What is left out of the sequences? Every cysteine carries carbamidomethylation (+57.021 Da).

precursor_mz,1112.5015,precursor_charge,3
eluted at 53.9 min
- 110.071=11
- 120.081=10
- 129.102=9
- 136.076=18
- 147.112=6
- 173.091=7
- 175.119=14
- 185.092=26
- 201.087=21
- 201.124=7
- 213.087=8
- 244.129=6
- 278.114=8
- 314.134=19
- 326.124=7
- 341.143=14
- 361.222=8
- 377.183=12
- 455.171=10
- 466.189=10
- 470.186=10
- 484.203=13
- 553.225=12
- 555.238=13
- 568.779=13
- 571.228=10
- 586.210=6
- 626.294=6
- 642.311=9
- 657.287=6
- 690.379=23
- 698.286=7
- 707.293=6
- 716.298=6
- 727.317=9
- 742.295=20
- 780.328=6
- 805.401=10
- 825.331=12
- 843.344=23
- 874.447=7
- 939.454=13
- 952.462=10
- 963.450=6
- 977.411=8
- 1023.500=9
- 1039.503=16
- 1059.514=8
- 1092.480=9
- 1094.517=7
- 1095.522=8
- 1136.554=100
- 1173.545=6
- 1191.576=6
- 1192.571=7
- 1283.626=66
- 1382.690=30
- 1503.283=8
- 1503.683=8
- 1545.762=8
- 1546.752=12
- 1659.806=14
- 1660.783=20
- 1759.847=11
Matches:
1) GMHEMGVTPDQETYVN(deam)YVFPSFDSIESVR	highly likely
2) GMHEMGVTPDQETYVNYVFPSFDSIESVR picked at isotope +1	less likely
Either deamidation, or the instrument picked a heavier isotope.
Calculated monoisotopic mass: 3334.4798 Da
Matched intensity: 67%
Bond coverage: 18 of 28
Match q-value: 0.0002
Protein: Leucine-rich PPR motif-containing protein, mitochondrial (LRPPRC, A0AAA9SR44)
Order taken from the database: G1-H3, G6-V7, P9-T13, S24-E26, S27-V28
Fragment annotation, assuming the first:
- y1, 175.119
- y3, 361.222
- y6, 690.379
- y7, 805.401
- y8, 952.462
- y9, 1039.503
- y10, 1136.554
- y10(2+), 568.779
- y11, 1283.626
- y11(2+), 642.311
- y12, 1382.690
- y13, 1545.762
- y14, 1660.783
- y15, 1759.847
- b3, 326.124
- b4, 455.171
- b5, 586.210
- b7, 742.295
- b8, 843.344
- b13(2+), 707.293
- b17(2+), 977.411
- b8-H2O, 825.331
- b13-H2O(2+), 698.286
- int. PS, 185.092
- int. VT, 201.124
- int. PD, 213.087
- int. TPD, 314.134
- int. PDQ, 341.143
- int. PDQE, 470.186
- immonium H, 110.071
- immonium F, 120.081
- immonium Y, 136.076
- y13 isotope, 1546.752

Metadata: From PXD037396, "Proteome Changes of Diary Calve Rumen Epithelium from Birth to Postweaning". Sampled organism(s): Bos taurus. Sample conditions: strain: Holstein; material: rumen epithelium. The protease used was trypsin. Instrument: Q Exactive HF; fragmentation: HCD.